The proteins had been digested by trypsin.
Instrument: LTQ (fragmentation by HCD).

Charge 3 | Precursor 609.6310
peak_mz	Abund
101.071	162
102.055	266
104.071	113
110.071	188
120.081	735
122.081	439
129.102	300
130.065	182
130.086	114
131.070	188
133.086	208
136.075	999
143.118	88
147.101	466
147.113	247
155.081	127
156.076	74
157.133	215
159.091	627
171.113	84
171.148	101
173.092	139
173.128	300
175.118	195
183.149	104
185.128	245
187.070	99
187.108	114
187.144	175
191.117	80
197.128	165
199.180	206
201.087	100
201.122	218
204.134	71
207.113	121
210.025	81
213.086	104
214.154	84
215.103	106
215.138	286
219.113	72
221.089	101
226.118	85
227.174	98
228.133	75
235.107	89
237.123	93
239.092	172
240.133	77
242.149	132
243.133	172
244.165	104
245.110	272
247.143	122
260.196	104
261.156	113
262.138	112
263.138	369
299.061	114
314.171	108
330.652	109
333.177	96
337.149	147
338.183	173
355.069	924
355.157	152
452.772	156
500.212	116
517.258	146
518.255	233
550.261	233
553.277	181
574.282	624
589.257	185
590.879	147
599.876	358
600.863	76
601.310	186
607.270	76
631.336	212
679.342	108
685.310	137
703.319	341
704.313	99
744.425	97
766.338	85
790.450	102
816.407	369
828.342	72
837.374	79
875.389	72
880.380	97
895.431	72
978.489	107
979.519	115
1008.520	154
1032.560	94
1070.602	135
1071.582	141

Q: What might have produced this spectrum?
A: EAATYAFGSILEGPSADK
Reliability: 0.99
Other possibilities: -

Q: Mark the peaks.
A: y1 at 147.113; y2 at 262.138; y3 at 333.177; y5 at 517.258; y6 at 574.282; y7 at 703.319; y8 at 816.407; b2 at 201.087; b6 at 607.270; y1-H2O at 129.102; y1-NH3 at 130.086; y2-NH3 at 245.110; y7-H2O at 685.310; b4-H2O at 355.157; b6-H2O at 589.257; b9-H2O at 880.380; a1 at 102.055; a2 at 173.092; Imm-F at 120.081; Imm-Y at 136.075

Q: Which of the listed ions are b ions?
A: b2 and b6.

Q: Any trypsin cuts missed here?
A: Missed cleavages: none.

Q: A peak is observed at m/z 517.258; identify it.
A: At m/z 517.258: y5, corresponding to the last 5 residues (PSADK), charge 1+.

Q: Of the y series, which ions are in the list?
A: y1, y2, y3, y5, y6, y7 and y8.